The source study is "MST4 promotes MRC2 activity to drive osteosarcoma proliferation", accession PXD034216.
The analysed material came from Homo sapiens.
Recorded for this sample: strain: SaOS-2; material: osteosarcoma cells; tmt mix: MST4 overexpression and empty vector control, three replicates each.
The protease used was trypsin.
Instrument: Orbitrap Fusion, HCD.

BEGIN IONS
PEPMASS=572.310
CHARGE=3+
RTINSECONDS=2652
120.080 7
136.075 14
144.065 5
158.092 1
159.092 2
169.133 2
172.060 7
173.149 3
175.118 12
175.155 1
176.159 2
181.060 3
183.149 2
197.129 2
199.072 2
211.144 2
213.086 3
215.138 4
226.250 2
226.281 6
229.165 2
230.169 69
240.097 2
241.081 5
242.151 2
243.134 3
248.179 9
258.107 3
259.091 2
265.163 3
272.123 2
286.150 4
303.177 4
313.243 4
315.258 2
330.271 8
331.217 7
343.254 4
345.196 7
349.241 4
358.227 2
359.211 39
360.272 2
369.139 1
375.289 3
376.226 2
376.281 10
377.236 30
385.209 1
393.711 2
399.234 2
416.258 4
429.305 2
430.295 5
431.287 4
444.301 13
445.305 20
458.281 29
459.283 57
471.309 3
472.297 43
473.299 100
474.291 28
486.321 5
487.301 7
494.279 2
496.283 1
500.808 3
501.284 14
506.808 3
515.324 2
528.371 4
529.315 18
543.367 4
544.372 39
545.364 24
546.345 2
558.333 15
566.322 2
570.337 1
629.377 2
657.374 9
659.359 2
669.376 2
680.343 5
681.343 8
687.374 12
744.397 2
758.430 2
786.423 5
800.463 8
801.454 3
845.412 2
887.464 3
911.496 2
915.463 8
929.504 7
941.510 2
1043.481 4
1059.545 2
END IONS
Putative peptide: (tmt)-AK(succ)QEELEAALQR
Posterior probability: 0.40
Other possibilities: something else (0.60)
Neutral mass: 1713.908 Da
Assignments: {"175.118": "y1", "303.177": "y2", "416.258": "y3", "487.301": "y4", "558.333": "y5", "687.374": "y6", "800.463": "y7", "929.504": "y8", "529.315": "b2", "265.163": "b2^2", "657.374": "b3", "786.423": "b4", "393.711": "b4^2", "915.463": "b5", "158.092": "y1-17", "286.150": "y2-17", "399.234": "y3-17", "669.376": "y6-18", "911.496": "y8-18", "629.377": "a3", "887.464": "a5", "230.169": "whole tag"}